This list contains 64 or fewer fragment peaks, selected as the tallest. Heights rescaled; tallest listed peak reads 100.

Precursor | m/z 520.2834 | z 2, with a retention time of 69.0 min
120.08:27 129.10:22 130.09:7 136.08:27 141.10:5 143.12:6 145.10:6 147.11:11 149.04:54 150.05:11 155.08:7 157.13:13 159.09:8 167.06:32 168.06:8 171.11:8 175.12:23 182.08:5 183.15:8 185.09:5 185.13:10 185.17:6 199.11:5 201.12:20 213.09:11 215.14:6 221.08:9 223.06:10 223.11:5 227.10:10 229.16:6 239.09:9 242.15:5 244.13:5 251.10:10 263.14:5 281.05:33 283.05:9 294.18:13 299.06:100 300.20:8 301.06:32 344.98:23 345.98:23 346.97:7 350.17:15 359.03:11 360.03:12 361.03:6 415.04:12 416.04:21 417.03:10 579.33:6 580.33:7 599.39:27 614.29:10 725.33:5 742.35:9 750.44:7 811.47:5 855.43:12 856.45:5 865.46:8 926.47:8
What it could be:
1) LALQEFYR (confidence 99%)
Molecular formula: C49H74N12O13 | Theoretical neutral mass: 1038.5498 Da | Precursor error: +2.3 ppm | Matched intensity: 17% | Bonds covered: 5 of 7 | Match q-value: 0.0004 | Residues the ladder does not order: E5-Y7
Assigned peaks: {"imm. F": 120.08, "imm. Y": 136.08, "a2": 157.13, "y1": 175.12, "b2": 185.13, "y4": 614.29, "y5-NH3": 725.33, "y5": 742.35, "y6": 855.43, "y7": 926.47}

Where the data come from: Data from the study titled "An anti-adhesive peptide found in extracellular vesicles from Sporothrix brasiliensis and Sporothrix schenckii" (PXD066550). Sampled organism(s): Sporothrix sp. Digestion protease: trypsin. Peptides were fragmented with HCD and the spectra were recorded on Orbitrap Exploris 480.